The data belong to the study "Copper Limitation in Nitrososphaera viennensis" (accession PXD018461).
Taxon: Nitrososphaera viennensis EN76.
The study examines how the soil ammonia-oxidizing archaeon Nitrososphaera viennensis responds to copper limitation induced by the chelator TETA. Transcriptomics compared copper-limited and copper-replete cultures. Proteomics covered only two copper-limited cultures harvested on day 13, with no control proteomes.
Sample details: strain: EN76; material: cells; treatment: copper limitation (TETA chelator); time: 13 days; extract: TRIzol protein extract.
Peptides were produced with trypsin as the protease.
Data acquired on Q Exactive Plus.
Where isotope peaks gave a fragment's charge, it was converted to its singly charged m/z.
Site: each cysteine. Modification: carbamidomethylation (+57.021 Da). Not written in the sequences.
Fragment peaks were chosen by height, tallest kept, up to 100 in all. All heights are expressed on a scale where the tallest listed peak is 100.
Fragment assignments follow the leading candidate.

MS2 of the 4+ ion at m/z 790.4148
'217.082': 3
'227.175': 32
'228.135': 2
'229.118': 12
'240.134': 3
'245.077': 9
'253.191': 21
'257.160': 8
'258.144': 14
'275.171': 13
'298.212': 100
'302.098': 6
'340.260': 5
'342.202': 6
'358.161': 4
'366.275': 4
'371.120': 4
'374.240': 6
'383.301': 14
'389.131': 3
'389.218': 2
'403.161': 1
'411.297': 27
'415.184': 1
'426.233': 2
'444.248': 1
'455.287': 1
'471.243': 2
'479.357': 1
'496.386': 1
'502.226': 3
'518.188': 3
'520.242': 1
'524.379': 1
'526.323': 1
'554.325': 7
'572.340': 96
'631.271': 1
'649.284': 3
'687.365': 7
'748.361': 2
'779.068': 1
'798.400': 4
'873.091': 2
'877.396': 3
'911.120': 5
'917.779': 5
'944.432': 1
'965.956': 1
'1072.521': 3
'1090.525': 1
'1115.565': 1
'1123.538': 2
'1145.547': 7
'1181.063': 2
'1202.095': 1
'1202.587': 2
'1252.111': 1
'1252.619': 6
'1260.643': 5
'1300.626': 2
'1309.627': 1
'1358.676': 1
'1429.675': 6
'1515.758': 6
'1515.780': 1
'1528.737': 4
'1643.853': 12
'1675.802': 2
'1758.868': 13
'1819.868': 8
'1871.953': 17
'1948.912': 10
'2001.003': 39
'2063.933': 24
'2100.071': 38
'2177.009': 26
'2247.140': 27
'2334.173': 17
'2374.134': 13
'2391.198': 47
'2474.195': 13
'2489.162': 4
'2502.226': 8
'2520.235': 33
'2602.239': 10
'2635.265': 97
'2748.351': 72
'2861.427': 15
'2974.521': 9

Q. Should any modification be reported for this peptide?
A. Negative.

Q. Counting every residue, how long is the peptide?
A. The peptide is 28 residues long.

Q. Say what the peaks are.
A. 275.171 y2, 374.240 y3, 572.340 y5, 687.365 y6, 1515.758 y13, 1643.853 y14, 1758.868 y15, 1871.953 y16, 2001.003 y17, 2100.071 y18, 2247.140 y19, 2334.173 y20, 2391.198 y21, 2520.235 y22, 2635.265 y23, 2748.351 y24, 2861.427 y25, 2974.521 y26, 298.212 b3, 411.297 b4, 524.379 b5, 1515.780 b14, 257.160 y2-18, 258.144 y2-17, 554.325 y5-18, 1115.565 y19-17^2, 2502.226 y22-18, 1252.111 y22-17^2, 1309.627 y23-17^2, 383.301 a4, 496.386 a5, 217.082 internal-DE-28, 227.175 internal-LL, 228.135 internal-VQ, 229.118 internal-LD, 245.077 internal-DE, 302.098 internal-DEG, 340.260 internal-LLL, 342.202 internal-LLD, 358.161 internal-LDE, 389.131 internal-DEGS, 415.184 internal-LDEG, 426.233 internal-PTVQ, 455.287 internal-LLLD, 471.243 internal-LLDE

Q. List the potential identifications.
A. IALLLDEGSFVEIDKYVTHRGDDPTVQK (confidence 99%)